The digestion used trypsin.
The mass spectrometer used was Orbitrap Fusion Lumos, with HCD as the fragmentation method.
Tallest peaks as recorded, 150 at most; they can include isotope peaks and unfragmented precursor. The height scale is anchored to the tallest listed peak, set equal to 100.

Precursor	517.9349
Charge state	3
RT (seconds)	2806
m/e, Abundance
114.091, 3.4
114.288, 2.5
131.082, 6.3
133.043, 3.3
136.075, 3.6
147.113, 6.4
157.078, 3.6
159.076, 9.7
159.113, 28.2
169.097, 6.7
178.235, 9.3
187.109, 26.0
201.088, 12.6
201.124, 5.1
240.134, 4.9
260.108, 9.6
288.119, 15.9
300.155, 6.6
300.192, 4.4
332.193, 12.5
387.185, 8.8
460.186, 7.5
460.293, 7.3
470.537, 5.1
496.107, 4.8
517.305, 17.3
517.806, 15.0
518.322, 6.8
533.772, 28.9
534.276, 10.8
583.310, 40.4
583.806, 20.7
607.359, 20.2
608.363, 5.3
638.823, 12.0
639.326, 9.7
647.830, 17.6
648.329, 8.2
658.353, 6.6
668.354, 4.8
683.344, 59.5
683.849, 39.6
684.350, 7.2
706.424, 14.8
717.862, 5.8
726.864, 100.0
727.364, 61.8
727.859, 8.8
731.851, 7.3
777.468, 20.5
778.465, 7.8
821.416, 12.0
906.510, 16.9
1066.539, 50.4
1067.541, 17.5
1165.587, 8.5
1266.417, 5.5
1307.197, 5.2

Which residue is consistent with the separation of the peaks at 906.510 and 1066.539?
The gap comes to 160.029. The residue that fits is cysteine (C) with carbamidomethylation, residue mass 160.031.

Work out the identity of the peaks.
147.113 = y1 +K, 332.193 = y3 +GQ, 460.293 = y4 +K, 607.359 = y5 +F, 706.424 = y6 +V, 777.468 = y7 +A, 906.510 = y8 +E, 1066.539 = y9 +C(cam), 533.772 = y9 2+, 1165.587 = y10 +V, 583.310 = y10 2+, 647.830 = y11 2+ +E, 683.344 = y12 2+ +A, 726.864 = y13 2+ +S, 187.109 = b2 +VS, 387.185 = b4 +AE, 638.823 = y11-H2O 2+, 717.862 = y13-H2O 2+, 169.097 = b2-H2O, 240.134 = b3-H2O, 159.113 = a2, 131.082 = int. SA-CO, 159.076 = int. SA, 201.088 = int. AE, 260.108 = int. VC(cam), 288.119 = int. SAE, 300.155 = int. AEV, 460.186 = int. AEVC(cam), 133.043 = immonium C(cam), 534.276 = y9 2+ isotope, 583.806 = y10 2+ isotope, 608.363 = y5 isotope, 639.326 = y11-H2O 2+ isotope, 648.329 = y11 2+ isotope, 683.849 = y12 2+ isotope, 684.350 = y12 2+ 2nd isotope, 727.364 = y13 2+ isotope, 727.859 = y13 2+ 2nd isotope, 778.465 = y7 isotope, 1067.541 = y9 isotope

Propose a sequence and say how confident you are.
VSAEVC(cam)EAVFKGQK
Confidence: confident

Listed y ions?
y1, y3, y4, y5, y6, y7, y8, y9, y10, y11, y12 and y13.

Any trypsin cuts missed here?
It contains 1, located after K11.

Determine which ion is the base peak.
The ion at m/z 726.864 is y13 2+, corresponding to the last 13 residues (SAEVCEAVFKGQK), charge 2+.